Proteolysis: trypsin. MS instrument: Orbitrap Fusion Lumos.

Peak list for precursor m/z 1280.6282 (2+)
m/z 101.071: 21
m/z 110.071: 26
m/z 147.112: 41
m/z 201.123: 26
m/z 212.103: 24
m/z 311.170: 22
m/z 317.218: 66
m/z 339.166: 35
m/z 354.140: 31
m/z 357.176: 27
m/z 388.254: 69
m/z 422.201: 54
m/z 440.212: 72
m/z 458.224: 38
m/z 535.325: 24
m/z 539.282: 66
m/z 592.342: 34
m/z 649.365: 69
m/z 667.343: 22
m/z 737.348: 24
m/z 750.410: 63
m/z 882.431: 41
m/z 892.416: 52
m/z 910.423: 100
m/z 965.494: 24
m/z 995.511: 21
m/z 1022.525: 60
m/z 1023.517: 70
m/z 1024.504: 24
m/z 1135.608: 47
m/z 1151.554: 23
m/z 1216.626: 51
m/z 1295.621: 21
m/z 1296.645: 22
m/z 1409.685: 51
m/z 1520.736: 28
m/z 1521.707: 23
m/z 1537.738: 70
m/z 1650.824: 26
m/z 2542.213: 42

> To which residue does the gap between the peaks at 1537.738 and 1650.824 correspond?
Gap of 113.086 observed, consistent with residue mass 113.084 for leucine or isoleucine (L/I).

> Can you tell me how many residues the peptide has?
Length: 24 residues.

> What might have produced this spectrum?
EVQTVSEHIQNC[+57.0215]LGSQTGGFAGIK
ID confidence: 99%

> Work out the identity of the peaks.
147.112 -> y1, 317.218 -> y3, 388.254 -> y4, 535.325 -> y5, 592.342 -> y6, 649.365 -> y7, 750.410 -> y8, 965.494 -> y10, 1022.525 -> y11, 1135.608 -> y12, 1409.685 -> y14, 1537.738 -> y15, 1650.824 -> y16, 357.176 -> b3, 458.224 -> b4, 910.423 -> b8, 1023.517 -> b9, 1151.554 -> b10, 339.166 -> b3-H2O, 440.212 -> b4-H2O, 539.282 -> b5-H2O, 892.416 -> b8-H2O, 1521.707 -> b13-NH3, 201.123 -> a2, 882.431 -> a8, 995.511 -> a9, 354.140 -> int. SEH, 101.071 -> immonium Q, 110.071 -> immonium H

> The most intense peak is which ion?
That's b8 at m/z 910.423, in other words the first 8 residues (EVQTVSEH), charge 1+.

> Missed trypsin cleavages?
No.